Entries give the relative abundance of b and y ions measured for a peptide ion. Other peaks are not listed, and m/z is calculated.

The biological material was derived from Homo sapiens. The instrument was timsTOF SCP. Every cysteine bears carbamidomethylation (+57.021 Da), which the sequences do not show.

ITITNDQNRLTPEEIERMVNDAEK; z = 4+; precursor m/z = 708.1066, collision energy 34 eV
(215.139 46) b2+
(276.155 47) y2+
(328.223 86) b3+
(347.193 86) y3+
(429.271 65) b4+
(462.219 43) y4+
(481.740 100) y8++
(528.775 44) b9++
(546.261 56) y9++
(576.262 34) y5+
(585.317 20) b10++
(602.803 44) y10++
(667.324 87) y11++
(675.331 29) y6+
(731.846 39) y12++
(780.372 58) y13++
(806.371 30) y7+
(830.896 42) y14++
(887.438 20) y15++
(900.442 94) b8+
(965.489 13) y16++
(1012.524 9) b17++
(1022.510 22) y17++
(1056.543 37) b9+
(1078.044 34) b18++
(1086.539 41) y18++
(1091.515 25) y9+

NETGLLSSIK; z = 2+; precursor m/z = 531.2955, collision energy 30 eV
(244.093 94) b2+
(345.140 100) b3+
(347.229 95) y3+
(434.261 28) y4+
(515.246 47) b5+
(547.345 97) y5+
(660.429 39) y6+
(717.451 97) y7+
(818.498 61) y8+

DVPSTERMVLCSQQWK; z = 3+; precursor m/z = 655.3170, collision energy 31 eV
(333.192 25) y2+
(461.251 40) y3+
(475.232 70) y7++
(524.766 46) y8++
(589.309 63) y4+
(668.337 38) y10++
(676.341 49) y5+
(783.382 66) y12++
(826.898 100) y13++
(836.372 27) y6+
(875.424 67) y14++
(949.456 4) y7+